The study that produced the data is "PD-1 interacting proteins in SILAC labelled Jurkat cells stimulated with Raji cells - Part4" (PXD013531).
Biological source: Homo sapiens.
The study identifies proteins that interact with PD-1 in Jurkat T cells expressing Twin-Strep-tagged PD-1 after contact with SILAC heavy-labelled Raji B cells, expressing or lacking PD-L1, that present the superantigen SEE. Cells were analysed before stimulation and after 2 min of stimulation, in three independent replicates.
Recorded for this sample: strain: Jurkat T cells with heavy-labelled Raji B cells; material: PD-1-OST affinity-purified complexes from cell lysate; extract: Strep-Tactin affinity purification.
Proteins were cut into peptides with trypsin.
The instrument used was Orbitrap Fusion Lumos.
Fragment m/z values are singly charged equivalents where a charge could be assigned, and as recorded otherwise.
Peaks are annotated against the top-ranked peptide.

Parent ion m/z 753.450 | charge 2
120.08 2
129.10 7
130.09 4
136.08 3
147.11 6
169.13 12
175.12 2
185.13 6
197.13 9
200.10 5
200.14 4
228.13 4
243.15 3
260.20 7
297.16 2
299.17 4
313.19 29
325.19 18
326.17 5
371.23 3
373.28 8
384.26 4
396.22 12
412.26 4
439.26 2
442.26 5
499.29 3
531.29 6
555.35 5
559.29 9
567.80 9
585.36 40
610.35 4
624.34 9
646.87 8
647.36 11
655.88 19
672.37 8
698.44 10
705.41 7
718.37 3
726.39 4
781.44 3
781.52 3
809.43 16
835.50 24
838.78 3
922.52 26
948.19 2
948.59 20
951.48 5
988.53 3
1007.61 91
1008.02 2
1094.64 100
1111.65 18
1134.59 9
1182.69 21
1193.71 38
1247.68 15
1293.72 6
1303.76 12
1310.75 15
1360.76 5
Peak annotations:
mz,ion
185.13,b2
299.17,int(AQV)
313.19,b3
371.23,y3
384.26,a4
412.26,b4
442.26,y4
499.29,b5
555.35,y5
781.52,y7
1007.61,y9
1094.64,y10
1193.71,y11
1303.76,b13-H2O
Likeliest peptide: LAQVSPELLLASVR(+10)
Confidence: firm
Could also be: none close
Theoretical neutral mass: 1504.8852 Da; Bonds covered: 8 of 13; Protein's organism: Homo sapiens; Measured neutral mass: 1504.885 Da; Order not shown by the fragments: L1-A2, P6-E7, S12-R14